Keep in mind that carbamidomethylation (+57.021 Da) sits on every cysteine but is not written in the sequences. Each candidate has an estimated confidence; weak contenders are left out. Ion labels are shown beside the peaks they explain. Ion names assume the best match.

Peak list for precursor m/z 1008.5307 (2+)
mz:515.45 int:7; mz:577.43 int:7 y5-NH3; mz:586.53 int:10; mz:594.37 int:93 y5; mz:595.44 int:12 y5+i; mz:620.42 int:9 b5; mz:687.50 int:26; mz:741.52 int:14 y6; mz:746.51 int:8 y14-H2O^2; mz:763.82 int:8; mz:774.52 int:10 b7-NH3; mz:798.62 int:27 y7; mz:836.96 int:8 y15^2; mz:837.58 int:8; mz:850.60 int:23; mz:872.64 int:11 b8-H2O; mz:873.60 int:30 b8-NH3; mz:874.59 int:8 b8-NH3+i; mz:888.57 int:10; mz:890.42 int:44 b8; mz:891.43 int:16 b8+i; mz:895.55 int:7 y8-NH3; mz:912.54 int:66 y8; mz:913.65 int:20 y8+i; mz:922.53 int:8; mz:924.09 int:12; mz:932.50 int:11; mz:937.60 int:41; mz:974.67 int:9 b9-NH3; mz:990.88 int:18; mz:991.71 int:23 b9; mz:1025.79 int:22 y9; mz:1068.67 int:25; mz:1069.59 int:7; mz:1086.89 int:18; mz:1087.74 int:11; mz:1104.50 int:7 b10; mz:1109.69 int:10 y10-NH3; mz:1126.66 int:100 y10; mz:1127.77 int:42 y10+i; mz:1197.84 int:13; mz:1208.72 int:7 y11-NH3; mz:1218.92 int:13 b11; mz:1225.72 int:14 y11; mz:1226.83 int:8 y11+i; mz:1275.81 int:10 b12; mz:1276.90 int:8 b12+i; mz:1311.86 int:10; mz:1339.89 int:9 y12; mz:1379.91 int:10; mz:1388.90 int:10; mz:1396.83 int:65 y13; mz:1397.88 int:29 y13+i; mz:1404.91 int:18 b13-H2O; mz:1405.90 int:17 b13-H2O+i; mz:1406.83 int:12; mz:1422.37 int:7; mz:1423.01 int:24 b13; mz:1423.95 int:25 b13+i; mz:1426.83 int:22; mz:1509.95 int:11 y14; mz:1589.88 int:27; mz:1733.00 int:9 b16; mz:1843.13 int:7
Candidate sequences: {"TLEYIGNVTINGFPNVEK[Label:13C(6)15N(2)]": "high"}
Calculated monoisotopic mass: 2015.0455 Da | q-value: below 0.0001 | Protein: Pyruvate carboxylase (pycA, A0A0H3JRU9) | Organism: Staphylococcus aureus | Observed mass: 2015.047 Da | Order not shown by the fragments: T1-E3, P14-V16, E17-K18

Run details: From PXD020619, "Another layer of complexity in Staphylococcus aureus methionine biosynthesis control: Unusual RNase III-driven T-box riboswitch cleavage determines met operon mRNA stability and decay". Organism of origin: Staphylococcus aureus subsp. aureus str. Newman. The peptides come from proteins digested with trypsin. The method of fragmentation was CID. Fragment masses are of low resolution, good to about 0.5 m/z.